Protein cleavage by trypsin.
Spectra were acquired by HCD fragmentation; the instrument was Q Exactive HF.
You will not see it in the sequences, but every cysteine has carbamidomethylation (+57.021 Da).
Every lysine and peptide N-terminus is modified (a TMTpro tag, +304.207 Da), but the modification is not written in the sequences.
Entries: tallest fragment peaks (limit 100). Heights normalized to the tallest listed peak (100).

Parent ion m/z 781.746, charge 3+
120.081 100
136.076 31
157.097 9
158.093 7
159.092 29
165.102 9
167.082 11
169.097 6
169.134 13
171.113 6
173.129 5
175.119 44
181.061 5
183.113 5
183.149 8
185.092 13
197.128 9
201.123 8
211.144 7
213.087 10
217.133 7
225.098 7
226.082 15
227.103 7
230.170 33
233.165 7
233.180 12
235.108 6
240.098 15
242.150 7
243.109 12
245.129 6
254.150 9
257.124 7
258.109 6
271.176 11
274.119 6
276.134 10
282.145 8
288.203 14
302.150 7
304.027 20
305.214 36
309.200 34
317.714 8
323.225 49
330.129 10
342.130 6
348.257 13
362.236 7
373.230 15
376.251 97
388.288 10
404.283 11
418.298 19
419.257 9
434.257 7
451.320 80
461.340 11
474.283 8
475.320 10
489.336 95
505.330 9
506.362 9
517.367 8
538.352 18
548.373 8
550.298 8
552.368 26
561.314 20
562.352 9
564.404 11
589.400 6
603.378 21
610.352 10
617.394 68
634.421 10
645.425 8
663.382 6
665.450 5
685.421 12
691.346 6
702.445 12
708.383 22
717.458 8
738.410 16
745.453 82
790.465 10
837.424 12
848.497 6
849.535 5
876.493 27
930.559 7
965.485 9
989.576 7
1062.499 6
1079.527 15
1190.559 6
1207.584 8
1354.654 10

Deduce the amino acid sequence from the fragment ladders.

The precursor at m/z 781.746, charge 3+, has a neutral mass of 2342.216 Da.

Reading the y ions from the C-terminus, with water plus a proton (19.018) as the start:
y1 175.119: +156.101 = R
y2 288.203: +113.084 = L/I
y3 474.283: +186.080 = W
y4 561.314: +87.031 = S
y5 708.383: +147.069 = F
y6 837.424: +129.041 = E
y7 965.485: +128.061 = Q
y8 1079.527: +114.042 = N
y9 1207.584: +128.057 = Q
y10 1354.654: +147.070 = F
Going from the last y ion to the whole peptide (MH+): 988.57 = residues left unassigned

From the N-terminus, the b series, with one proton (1.007) as its origin:
b1 376.251: +375.244 = A with the terminal +304.21
b2 489.336: +113.085 = L/I
b3 617.394: +128.058 = Q
b4 745.453: +128.059 = Q
b5 876.493: +131.040 = M
b6 989.576: +113.083 = L/I

The sequence assigned to this spectrum is AIQQMLFQNQEFSWLR, and its computed mass is 2342.217 Da. Caveat: nothing in these steps tells L from I.

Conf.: 99%
Fragment matches: 120.081 -> F immonium, 158.093 -> y1-NH3, 159.092 -> W immonium, 175.119 -> y1, 235.108 -> internal FS, 240.098 -> internal QE-H2O, 242.150 -> internal IQ, 243.109 -> internal QN, 257.124 -> internal QQ, 258.109 -> internal QE, 271.176 -> y2-NH3, 274.119 -> internal SW, 276.134 -> internal FQ, 288.203 -> y2, 305.214 -> intact tag, 348.257 -> a1, 376.251 -> b1, 461.340 -> a2, 474.283 -> y3, 489.336 -> b2, 561.314 -> y4, 589.400 -> a3, 617.394 -> b3, 708.383 -> y5, 717.458 -> a4, 745.453 -> b4, 837.424 -> y6, 848.497 -> a5, 876.493 -> b5, 965.485 -> y7, 989.576 -> b6, 1062.499 -> y8-NH3, 1079.527 -> y8, 1190.559 -> y9-NH3, 1207.584 -> y9, 1354.654 -> y10